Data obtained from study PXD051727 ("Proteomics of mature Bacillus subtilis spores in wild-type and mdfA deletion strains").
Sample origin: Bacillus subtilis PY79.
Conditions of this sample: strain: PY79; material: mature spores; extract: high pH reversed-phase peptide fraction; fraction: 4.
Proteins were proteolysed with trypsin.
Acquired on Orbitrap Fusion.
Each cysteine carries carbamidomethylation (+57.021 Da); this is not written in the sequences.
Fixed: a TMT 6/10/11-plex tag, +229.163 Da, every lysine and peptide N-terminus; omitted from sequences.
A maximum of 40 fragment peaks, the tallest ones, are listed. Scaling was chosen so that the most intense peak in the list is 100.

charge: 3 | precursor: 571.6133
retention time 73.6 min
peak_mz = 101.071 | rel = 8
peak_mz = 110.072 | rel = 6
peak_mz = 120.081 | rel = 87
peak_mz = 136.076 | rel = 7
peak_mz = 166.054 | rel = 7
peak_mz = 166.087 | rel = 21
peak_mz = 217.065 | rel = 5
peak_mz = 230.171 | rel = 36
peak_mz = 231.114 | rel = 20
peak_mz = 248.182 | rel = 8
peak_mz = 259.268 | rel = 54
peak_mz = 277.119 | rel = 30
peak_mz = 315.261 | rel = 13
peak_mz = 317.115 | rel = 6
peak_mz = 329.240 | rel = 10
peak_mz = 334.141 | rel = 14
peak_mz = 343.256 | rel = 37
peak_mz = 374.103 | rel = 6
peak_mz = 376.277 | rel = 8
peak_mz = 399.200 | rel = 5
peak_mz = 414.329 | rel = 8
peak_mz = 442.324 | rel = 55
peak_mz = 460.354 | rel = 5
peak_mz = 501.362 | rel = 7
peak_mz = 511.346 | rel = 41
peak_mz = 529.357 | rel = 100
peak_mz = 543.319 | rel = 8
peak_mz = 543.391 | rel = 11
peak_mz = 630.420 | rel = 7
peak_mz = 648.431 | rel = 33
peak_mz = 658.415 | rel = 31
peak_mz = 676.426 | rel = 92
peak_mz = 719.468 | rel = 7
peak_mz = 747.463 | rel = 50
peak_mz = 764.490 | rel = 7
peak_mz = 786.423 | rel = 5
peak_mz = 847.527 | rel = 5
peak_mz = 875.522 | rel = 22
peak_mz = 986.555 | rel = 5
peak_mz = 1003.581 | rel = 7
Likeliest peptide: LVSFAEQNM(+15.99)GGGQ(-17.03)F (very weak, 30%); alternatively LVSFAEQN(-17.03)M(+15.99)GGGQF (very weak, 25%); alternatively LVSFAEQ(-17.03)NM(+15.99)GGGQF (very weak, 10%)
The doubt is over which residue is modified.
Observed mass: 1711.818 Da
Fragment assignments (first sequence):
peak_mz = 101.071 | rel = 8 | id = imm. Q
peak_mz = 110.072 | rel = 6 | id = unassigned
peak_mz = 120.081 | rel = 87 | id = imm. F
peak_mz = 136.076 | rel = 7 | id = unassigned
peak_mz = 166.054 | rel = 7 | id = unassigned
peak_mz = 166.087 | rel = 21 | id = y1
peak_mz = 217.065 | rel = 5 | id = unassigned
peak_mz = 230.171 | rel = 36 | id = intact tag
peak_mz = 231.114 | rel = 20 | id = unassigned
peak_mz = 248.182 | rel = 8 | id = unassigned
peak_mz = 259.268 | rel = 54 | id = unassigned
peak_mz = 277.119 | rel = 30 | id = y2
peak_mz = 315.261 | rel = 13 | id = a1
peak_mz = 317.115 | rel = 6 | id = y3-NH3
peak_mz = 329.240 | rel = 10 | id = unassigned
peak_mz = 334.141 | rel = 14 | id = y3
peak_mz = 343.256 | rel = 37 | id = b1
peak_mz = 374.103 | rel = 6 | id = unassigned
peak_mz = 376.277 | rel = 8 | id = unassigned
peak_mz = 399.200 | rel = 5 | id = unassigned
peak_mz = 414.329 | rel = 8 | id = a2
peak_mz = 442.324 | rel = 55 | id = b2
peak_mz = 460.354 | rel = 5 | id = unassigned
peak_mz = 501.362 | rel = 7 | id = a3
peak_mz = 511.346 | rel = 41 | id = b3-H2O
peak_mz = 529.357 | rel = 100 | id = b3
peak_mz = 543.319 | rel = 8 | id = unassigned
peak_mz = 543.391 | rel = 11 | id = unassigned
peak_mz = 630.420 | rel = 7 | id = unassigned
peak_mz = 648.431 | rel = 33 | id = a4
peak_mz = 658.415 | rel = 31 | id = b4-H2O
peak_mz = 676.426 | rel = 92 | id = b4
peak_mz = 719.468 | rel = 7 | id = a5
peak_mz = 747.463 | rel = 50 | id = b5
peak_mz = 764.490 | rel = 7 | id = unassigned
peak_mz = 786.423 | rel = 5 | id = unassigned
peak_mz = 847.527 | rel = 5 | id = unassigned
peak_mz = 875.522 | rel = 22 | id = unassigned
peak_mz = 986.555 | rel = 5 | id = b7-H2O
peak_mz = 1003.581 | rel = 7 | id = unassigned